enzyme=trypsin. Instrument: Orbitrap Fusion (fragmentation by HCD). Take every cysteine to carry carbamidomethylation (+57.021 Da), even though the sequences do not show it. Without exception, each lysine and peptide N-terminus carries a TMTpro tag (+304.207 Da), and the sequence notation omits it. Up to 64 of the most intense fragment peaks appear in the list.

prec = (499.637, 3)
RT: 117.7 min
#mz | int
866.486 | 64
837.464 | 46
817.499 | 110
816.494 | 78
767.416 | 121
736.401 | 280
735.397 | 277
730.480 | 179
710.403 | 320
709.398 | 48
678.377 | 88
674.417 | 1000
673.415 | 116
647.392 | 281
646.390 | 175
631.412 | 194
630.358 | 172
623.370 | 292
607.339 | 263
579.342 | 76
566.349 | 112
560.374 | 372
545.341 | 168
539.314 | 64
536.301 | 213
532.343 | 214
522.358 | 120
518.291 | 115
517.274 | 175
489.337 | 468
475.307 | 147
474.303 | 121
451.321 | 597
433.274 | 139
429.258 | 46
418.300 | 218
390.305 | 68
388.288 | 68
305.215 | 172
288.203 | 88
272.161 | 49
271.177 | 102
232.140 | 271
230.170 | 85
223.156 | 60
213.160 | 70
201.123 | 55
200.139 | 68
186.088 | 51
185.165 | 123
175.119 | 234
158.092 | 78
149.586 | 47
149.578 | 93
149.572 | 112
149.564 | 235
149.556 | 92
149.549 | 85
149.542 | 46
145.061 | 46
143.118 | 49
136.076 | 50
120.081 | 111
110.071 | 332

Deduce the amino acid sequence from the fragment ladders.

Taking the precursor at m/z 499.637 with its charge of 3+, we get a neutral mass of 1495.889 Da.

y ladder from the C-terminus, baseline water + proton = 19.018:
y1 451.321: +432.303 = K(+304.21)
y2 566.349: +115.028 = D
y3 623.370: +57.021 = G
y4 710.403: +87.033 = S
Interval from the last y ion to the full peptide (MH+): 786.49 = an unassigned stretch

b series, N-terminal residue first, counted from a proton (1.007):
b1 418.300: +417.293 = L/I with the terminal +304.21
b2 489.337: +71.037 = A
b3 560.374: +71.037 = A
b4 674.417: +114.043 = N

Given the precursor mass, the b ion at 674.417 and the y ion at 710.403 break bonds that are 113.08 apart: L/I

The peptide that matches is LAANISGDK, with a calculated mass of 1495.886 Da. The ladders do not distinguish L from I.

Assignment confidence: 99%
Fragment ions: y1 +K at 451.321 | y2 +D at 566.349 | y3 +G at 623.370 | y4 +S at 710.403 | b1 +L at 418.300 | b2 +A at 489.337 | b3 +A at 560.374 | b4 +N at 674.417 | a1 at 390.305 | whole tag at 305.215